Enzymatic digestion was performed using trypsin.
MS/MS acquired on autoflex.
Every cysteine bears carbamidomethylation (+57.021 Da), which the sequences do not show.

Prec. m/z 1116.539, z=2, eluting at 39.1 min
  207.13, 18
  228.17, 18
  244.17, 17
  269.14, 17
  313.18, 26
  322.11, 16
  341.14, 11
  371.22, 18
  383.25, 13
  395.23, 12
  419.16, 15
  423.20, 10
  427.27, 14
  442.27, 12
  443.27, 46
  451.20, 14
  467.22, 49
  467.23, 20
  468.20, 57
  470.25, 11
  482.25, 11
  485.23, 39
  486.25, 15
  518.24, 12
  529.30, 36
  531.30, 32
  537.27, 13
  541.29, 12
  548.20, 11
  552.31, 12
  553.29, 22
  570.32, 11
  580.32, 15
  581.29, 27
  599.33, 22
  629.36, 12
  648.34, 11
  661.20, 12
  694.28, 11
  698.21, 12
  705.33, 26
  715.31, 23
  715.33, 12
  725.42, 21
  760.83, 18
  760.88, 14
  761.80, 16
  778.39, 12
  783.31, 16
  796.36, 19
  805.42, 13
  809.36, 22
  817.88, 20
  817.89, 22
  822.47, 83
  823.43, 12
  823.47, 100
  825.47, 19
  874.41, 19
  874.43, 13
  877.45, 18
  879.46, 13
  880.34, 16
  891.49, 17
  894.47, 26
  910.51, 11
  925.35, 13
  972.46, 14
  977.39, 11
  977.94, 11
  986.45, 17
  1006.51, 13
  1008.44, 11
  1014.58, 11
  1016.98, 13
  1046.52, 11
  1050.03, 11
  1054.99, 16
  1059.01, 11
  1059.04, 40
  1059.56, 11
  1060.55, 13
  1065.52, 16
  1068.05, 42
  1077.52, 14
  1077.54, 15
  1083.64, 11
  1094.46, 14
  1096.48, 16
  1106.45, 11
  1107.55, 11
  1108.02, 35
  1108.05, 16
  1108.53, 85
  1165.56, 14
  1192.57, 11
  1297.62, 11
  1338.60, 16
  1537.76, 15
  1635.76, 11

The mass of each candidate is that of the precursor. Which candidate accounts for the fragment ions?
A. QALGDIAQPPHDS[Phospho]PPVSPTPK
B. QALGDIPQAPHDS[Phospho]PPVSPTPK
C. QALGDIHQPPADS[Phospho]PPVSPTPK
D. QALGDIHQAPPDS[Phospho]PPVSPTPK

QALGDIPQAPHDS[Phospho]PPVSPTPK, listed as B. Number of matched b and y ions: 12 for A, 14 for B, 10 for C and 10 for D.

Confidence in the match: high
Fragment ions: 244.17 [y2], 313.18 [b3], 442.27 [y4], 467.22 [b5-H2O], 468.20 [b5-NH3], 485.23 [b5], 529.30 [y5], 580.32 [b6-H2O], 581.29 [b6-NH3], 705.33 [y13²⁺], 725.42 [y7], 760.83 [y14-NH3²⁺], 805.42 [b8-H2O], 809.36 [y15-NH3²⁺], 817.88 [y15²⁺], 822.47 [y8], 823.43 [b8], 874.43 [y16²⁺], 877.45 [b9-NH3], 891.49 [y9-H3PO4], 894.47 [b9], 972.46 [y9-NH3], 986.45 [b19-NH3²⁺], 1006.51 [y10-H3PO4], 1016.98 [y19²⁺], 1107.55 [prec-H2O²⁺], 1108.02 [prec-NH3²⁺], 1108.05 [prec-H2O²⁺ iso1], 1108.53 [prec-NH3²⁺ iso1], 1338.60 [y12]